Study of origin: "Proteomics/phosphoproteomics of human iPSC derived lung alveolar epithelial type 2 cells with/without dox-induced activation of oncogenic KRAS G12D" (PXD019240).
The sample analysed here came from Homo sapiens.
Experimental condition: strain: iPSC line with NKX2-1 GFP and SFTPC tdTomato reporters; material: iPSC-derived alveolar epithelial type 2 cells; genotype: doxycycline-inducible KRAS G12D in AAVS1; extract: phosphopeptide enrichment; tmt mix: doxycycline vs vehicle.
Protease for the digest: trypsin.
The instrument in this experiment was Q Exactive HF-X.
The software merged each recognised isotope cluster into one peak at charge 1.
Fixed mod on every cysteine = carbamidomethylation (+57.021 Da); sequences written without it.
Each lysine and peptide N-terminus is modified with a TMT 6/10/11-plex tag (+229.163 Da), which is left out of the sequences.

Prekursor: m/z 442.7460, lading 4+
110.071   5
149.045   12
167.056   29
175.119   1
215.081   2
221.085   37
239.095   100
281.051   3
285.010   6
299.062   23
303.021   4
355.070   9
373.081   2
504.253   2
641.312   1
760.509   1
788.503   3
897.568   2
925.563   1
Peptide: SKNHTTHNQSR
Posterior probability: 90%
Modifications: only the fixed ones; Chemical formula: C67[13C]8H124N24[15N]2O23; Calculated mass: 1766.9542 Da; Protein: Large ribosomal subunit protein eL29 (RPL29, P47914); Residues: 4-14; Measured neutral mass: 1766.955 Da; Order not shown by the fragments: S1-N3, N8-S10
Peaks accounted for: H immonium 110.071; y1 175.119; y4 504.253; y5 641.312; a3 760.509; b3 788.503; a4 897.568; b4 925.563